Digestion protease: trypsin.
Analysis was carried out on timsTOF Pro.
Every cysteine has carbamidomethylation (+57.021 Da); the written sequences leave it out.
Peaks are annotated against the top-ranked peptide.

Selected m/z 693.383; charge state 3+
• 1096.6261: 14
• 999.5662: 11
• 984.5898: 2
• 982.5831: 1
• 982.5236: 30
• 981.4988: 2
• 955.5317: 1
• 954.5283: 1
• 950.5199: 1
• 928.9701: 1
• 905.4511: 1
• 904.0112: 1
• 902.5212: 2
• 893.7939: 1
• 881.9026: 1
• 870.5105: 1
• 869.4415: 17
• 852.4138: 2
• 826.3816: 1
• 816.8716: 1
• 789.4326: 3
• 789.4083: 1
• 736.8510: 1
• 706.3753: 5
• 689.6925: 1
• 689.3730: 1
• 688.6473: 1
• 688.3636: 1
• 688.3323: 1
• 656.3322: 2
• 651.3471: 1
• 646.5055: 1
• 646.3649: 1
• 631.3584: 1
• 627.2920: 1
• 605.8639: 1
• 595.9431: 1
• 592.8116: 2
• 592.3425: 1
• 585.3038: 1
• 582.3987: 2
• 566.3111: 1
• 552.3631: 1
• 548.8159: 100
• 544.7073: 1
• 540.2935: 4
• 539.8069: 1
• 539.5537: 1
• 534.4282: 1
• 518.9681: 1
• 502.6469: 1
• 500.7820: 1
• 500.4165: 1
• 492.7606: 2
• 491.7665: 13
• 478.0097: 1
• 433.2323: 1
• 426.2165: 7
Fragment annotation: y9-H2O^2 539.81, y9-NH3^2 540.29, y9^2 548.82, y8 982.58, y9 1096.63
Match: LQLWVDNLNLLYVAFTR
ID confidence: 0.50
Alternative assignments: none
Precursor neutral mass: 2077.127 Da